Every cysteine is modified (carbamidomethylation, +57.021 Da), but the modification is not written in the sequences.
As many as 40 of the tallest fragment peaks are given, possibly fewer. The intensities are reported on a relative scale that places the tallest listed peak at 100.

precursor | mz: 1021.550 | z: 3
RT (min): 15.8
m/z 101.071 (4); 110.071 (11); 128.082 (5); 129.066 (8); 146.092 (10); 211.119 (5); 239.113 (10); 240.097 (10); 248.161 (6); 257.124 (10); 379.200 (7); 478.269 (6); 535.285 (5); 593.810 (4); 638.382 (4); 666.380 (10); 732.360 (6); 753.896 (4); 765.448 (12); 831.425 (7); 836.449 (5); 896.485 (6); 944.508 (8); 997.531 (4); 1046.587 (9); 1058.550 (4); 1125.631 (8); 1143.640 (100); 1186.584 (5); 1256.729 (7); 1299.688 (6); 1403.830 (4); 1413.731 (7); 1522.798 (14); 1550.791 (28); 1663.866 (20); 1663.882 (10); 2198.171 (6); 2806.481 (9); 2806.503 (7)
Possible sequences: {"QQPPSTTTFVLNQINHLPPLGSTIVMTK": "90%"}
Modified residues: none | Intensity explained: 49% | Cleavages seen: 8 of 27 | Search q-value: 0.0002 | Measured neutral mass: 3061.628 Da
Fragment matches: {"101.07": "a1", "110.07": "H immonium", "239.11": "b2-H2O", "240.10": "b2-NH3", "248.16": "y2", "257.12": "b2", "379.20": "y3", "478.27": "y4", "836.45": "y8", "1046.59": "y10", "1125.63": "y11-H2O", "1143.64": "y11", "1256.73": "y12", "2806.50": "y26"}

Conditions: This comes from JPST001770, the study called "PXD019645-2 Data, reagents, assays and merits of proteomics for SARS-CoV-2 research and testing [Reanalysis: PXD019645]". The protein sample was treated with trypsin for digestion. Acquisition instrument: Orbitrap Fusion Lumos.